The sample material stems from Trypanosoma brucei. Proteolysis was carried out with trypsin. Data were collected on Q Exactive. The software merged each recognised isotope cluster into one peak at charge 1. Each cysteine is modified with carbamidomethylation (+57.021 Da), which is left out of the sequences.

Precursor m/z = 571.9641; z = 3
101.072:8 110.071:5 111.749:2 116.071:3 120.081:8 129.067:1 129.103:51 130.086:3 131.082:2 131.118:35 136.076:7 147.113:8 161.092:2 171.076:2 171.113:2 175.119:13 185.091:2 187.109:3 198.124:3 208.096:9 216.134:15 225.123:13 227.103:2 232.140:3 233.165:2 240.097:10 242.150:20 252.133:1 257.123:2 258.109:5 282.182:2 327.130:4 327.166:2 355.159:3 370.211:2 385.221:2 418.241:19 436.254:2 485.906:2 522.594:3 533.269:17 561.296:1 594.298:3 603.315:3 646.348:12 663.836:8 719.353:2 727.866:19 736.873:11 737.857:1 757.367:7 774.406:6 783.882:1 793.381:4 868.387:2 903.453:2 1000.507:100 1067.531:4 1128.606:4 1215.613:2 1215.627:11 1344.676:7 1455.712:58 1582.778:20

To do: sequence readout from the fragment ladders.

Precursor at m/z 571.9641 and 3+, hence neutral mass 1712.870 Da.

y series from the C-terminal end, starting value H2O + H+ (19.018):
y1 175.119: +156.101 = R
y2 232.140: +57.021 = G
y4 418.241: +186.101 = a gap (could be S + V, in either order)
y5 533.269: +115.028 = D
y6 646.348: +113.079 = L/I
y7 774.406: +128.058 = Q
y8 903.453: +129.047 = E
y9 1000.507: +97.054 = P
y10 1128.606: +128.099 = K
y11 1215.627: +87.021 = S
y12 1344.676: +129.049 = E
From the last y ion to the intact peptide (MH+): 369.20 = a gap, not read here

b series, read from the N-terminus, beginning at a proton (1.007):
b2 242.150: +241.143 = a gap (could be L/I + Q, in either order)
b3 370.211: +128.061 = Q

Putting the steps together: (241.143 Da)QESKPEQLD(186.101 Da)GR. This is not a full sequence. L stands for leucine or isoleucine, which have the same mass.

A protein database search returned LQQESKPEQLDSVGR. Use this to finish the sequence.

- LQ: calculated 241.143, observed 241.143
- SV: calculated 186.100, observed 186.101
The peptide's calculated mass is 1712.869 Da.

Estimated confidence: high, 99%
Matched peaks:
- 101.07: Imm-Q
- 175.12: y1
- 187.11: int SV
- 198.12: int SK-H2O
- 216.13: int SK
- 225.12: b2-NH3
- 227.10: int PE
- 232.14: y2
- 240.10: int QE-H2O
- 242.15: b2
- 257.12: int QQ
- 258.11: int QE
- 355.16: int PEQ
- 370.21: b3
- 418.24: y4
- 533.27: y5
- 646.35: y6
- 663.84: y12-H2O 2+
- 727.87: y13-H2O 2+
- 736.87: y13 2+
- 774.41: y7
- 903.45: y8
- 1000.51: y9
- 1128.61: y10
- 1215.63: y11
- 1344.68: y12
- 1455.71: y13-NH3
- 1582.78: y14-H2O